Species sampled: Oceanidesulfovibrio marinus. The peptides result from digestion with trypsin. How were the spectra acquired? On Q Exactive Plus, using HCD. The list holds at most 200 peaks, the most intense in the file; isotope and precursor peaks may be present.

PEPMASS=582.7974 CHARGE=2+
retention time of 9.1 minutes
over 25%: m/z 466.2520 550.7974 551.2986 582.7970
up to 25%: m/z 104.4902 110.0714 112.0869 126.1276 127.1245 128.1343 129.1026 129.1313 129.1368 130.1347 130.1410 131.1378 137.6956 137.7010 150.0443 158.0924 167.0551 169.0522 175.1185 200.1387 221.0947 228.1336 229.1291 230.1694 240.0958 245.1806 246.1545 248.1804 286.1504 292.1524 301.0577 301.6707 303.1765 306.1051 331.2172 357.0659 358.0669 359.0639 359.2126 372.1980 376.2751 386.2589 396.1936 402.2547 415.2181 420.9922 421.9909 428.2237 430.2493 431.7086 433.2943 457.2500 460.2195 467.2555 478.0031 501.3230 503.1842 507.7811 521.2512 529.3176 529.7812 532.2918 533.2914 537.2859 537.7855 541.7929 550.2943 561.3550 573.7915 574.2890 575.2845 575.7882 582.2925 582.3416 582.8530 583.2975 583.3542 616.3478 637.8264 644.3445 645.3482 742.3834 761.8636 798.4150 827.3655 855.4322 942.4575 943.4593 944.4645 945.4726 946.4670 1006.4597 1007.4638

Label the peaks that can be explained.
y1 +R = 175.1185; y2 +A = 246.1545; y3 +G = 303.1765; y5 +M(ox)A = 521.2512; b1 +(tmt)-E = 359.2126; b2 +A = 430.2493; b3 +V = 529.3176; b4 +D = 644.3445; y1-NH3 = 158.0924; y2-NH3 = 229.1291; y3-NH3 = 286.1504; y5-CH4SO = 457.2500; y8-CH4SO = 742.3834; b6-CH4SO = 798.4150; a1 = 331.2172; a2 = 402.2547; a3 = 501.3230; a4 = 616.3478; precursor-CH4SO^2 = 550.7974; precursor-H2O^2 = 573.7915; precursor^2 = 582.7970; immonium R-NH3 = 112.0869; intact tag = 230.1694; reporter ion = 126.1276; reporter ion = 127.1245; reporter ion = 128.1343; reporter ion = 129.1313; reporter ion = 129.1368; reporter ion = 130.1347; reporter ion = 130.1410; reporter ion = 131.1378; precursor-CH4SO^2 13C = 551.2986; precursor-H2O^2 13C = 574.2890; precursor^2 13C = 583.2975; b4 13C = 645.3482

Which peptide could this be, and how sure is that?
(tmt)-EAVDM(ox)AGAR, high